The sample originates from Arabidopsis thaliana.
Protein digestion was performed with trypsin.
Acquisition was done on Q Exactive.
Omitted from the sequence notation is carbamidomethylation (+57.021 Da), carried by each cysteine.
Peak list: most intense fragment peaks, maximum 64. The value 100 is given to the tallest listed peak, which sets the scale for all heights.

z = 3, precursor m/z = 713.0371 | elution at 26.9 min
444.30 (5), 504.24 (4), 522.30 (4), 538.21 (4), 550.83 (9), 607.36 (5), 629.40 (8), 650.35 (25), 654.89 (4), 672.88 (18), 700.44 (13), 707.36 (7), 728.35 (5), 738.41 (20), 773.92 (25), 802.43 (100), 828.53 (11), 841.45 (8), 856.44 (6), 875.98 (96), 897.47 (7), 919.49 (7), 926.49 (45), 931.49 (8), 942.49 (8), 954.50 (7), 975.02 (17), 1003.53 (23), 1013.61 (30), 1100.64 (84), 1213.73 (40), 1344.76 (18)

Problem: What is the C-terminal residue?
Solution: The residue is lysine (K).

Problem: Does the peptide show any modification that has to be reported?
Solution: No.

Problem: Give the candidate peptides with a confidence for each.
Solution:
1) MGPTFGAMMISGQKAGQLALK, 99%

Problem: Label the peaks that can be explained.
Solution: y6 629.40, y7 +A 700.44, y8 +K 828.53, y10 +GQ 1013.61, y11 +S 1100.64, y11++ 550.83, y12 +I 1213.73, y12++ 607.36, y13 +M 1344.76, y13++ 672.88, y14++ +M 738.41, y15++ +A 773.92, y16++ +G 802.43, y17++ +F 875.98, y18++ +T 926.49, y19++ +P 975.02, y19+++ 650.35, y20++ +G 1003.53, prec-NH3+++ 707.36